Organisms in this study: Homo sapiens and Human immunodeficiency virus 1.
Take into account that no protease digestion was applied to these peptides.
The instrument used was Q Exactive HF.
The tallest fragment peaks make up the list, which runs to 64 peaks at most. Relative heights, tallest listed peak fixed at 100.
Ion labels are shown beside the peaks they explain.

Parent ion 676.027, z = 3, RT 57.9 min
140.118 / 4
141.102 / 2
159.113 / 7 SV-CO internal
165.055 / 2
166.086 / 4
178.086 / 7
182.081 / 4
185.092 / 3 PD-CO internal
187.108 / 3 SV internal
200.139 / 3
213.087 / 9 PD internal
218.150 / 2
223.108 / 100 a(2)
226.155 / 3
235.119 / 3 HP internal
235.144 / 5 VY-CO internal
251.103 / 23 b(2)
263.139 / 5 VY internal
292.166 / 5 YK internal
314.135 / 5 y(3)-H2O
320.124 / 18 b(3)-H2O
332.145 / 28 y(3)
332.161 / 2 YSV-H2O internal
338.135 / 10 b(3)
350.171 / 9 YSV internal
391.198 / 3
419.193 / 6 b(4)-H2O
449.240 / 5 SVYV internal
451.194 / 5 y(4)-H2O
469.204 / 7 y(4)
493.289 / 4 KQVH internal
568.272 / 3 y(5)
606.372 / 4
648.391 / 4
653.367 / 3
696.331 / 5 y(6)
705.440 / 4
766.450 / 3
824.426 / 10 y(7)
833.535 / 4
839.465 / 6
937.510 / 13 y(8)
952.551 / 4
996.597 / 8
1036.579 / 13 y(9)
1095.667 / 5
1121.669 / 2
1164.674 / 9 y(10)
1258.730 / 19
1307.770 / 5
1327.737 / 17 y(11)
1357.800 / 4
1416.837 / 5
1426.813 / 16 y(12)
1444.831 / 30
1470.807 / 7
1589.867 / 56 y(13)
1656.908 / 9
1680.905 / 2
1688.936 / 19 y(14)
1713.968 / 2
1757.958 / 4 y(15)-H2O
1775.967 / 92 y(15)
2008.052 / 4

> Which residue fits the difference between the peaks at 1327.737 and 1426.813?
Gap: 99.076 | Match: valine (V) | Residue mass: 99.068

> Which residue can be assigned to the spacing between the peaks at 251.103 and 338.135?
Gap: 87.032 | Match: serine (S) | Residue mass: 87.032

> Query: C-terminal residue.
Threonine, symbol T.

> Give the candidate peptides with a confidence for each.
1) SYSVYVYKVLKQVHPDT	confident